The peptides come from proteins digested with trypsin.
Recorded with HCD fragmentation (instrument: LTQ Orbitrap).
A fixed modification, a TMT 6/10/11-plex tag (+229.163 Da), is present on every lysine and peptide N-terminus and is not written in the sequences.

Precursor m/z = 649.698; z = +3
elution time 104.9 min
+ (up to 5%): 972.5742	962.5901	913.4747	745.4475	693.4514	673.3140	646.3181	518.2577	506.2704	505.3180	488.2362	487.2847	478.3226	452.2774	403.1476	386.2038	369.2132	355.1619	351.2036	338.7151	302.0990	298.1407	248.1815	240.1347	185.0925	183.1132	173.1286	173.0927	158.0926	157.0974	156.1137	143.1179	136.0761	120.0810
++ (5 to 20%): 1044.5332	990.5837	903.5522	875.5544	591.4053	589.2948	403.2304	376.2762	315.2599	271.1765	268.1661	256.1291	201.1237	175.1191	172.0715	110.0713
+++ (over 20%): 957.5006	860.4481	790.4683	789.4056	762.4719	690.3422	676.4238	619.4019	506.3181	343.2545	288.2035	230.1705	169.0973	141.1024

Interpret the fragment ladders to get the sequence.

The precursor's neutral mass is 1946.072 Da, given m/z 649.698 and charge 3+.

y series read C-terminus first; origin at water plus a proton (19.018):
y1 175.1191: +156.1013 = R
y2 288.2035: +113.0844 = L/I
y3 403.2304: +115.0269 = D
y4 518.2577: +115.0273 = D
y5 589.2948: +71.0371 = A
y6 690.3422: +101.0474 = T
y7 789.4056: +99.0634 = V
y8 860.4481: +71.0425 = A
y9 957.5006: +97.0525 = P
y10 1044.5332: +87.0326 = S
From: last y ion; to: whole peptide (MH+); difference: 902.55 = a stretch of undetermined residues

b-ion series, N-terminus onward, starting at 1.007 (a proton):
b1 343.2545: +342.2472 = L/I with the terminal +229.16
b2 506.3181: +163.0636 = Y
b3 619.4019: +113.0838 = L/I
b4 676.4238: +57.0219 = G
b5 790.4683: +114.0445 = N
b6 903.5522: +113.0839 = L/I
b7 990.5837: +87.0315 = S

The peptide assignment is LYIGNLSPAVTADDLR, for which the calculated mass is 1946.068 Da. Telling L from I takes more than these masses.

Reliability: almost certain
Assigned peaks:
| m/z | ion |
|---|---|
| 136.0761 | immonium Y |
| 141.1024 | PA-28 internal |
| 157.0974 | SP-28 internal |
| 158.0926 | y1-17 |
| 169.0973 | PA internal |
| 172.0715 | GN internal |
| 173.0927 | TA internal |
| 173.1286 | LS-28 internal |
| 175.1191 | y1 |
| 183.1132 | LS-18 internal |
| 185.0925 | SP internal |
| 201.1237 | LS internal |
| 230.1705 | tag ion |
| 256.1291 | SPA internal |
| 268.1661 | PAV internal |
| 271.1765 | y2-17 |
| 288.2035 | y2 |
| 302.0990 | ADD internal |
| 315.2599 | a1 |
| 343.2545 | b1 |
| 369.2132 | LSPA internal |
| 386.2038 | y3-17 |
| 403.1476 | TADD internal |
| 403.2304 | y3 |
| 478.3226 | a2 |
| 506.3181 | b2 |
| 518.2577 | y4 |
| 589.2948 | y5 |
| 591.4053 | a3 |
| 619.4019 | b3 |
| 673.3140 | y6-17 |
| 676.4238 | b4 |
| 690.3422 | y6 |
| 762.4719 | a5 |
| 789.4056 | y7 |
| 790.4683 | b5 |
| 860.4481 | y8 |
| 875.5544 | a6 |
| 903.5522 | b6 |
| 957.5006 | y9 |
| 962.5901 | a7 |
| 972.5742 | b7-18 |
| 990.5837 | b7 |
| 1044.5332 | y10 |